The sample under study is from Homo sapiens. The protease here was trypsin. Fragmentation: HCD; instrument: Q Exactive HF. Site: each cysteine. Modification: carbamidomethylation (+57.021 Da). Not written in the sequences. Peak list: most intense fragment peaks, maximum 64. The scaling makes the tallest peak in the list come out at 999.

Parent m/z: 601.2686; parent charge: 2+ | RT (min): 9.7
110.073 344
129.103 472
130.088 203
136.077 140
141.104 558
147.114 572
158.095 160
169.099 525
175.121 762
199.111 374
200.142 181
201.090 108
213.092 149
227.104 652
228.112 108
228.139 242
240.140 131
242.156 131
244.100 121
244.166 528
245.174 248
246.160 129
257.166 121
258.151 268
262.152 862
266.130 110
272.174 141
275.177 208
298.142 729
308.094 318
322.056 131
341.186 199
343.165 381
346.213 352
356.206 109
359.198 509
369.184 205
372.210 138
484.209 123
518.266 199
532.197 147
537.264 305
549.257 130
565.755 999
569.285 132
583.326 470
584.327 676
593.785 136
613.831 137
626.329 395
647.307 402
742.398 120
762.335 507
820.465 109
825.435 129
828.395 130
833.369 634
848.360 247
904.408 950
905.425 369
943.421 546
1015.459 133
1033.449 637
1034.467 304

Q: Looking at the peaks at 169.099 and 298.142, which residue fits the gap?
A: Observed 129.043, residue mass 129.043, matched to glutamate (E).

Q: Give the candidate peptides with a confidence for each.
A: APEAADEGDAQK
Certainty: near certain

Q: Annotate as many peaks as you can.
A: 129.103 y1-H2O+; 130.088 y1-NH3+; 141.104 a2+; 147.114 y1+; 169.099 b2+; 257.166 y2-H2O+; 258.151 y2-NH3+; 275.177 y2+; 298.142 b3+; 341.186 a4+; 346.213 y3+; 369.184 b4+; 484.209 int. PEAAD; 518.266 y5+; 565.755 y11++; 647.307 y6+; 762.335 y7+; 833.369 y8+; 904.408 y9+; 1015.459 y10-H2O+; 1033.449 y10+

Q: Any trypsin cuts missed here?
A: Count: 0.

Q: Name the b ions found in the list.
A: b2, b3 and b4.

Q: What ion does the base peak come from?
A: Identity of m/z 565.755: y11++ - the last 11 residues (PEAADEGDAQK), charge 2+.

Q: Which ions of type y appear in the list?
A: y1, y2, y3, y5, y6, y7, y8, y9, y10 and y11.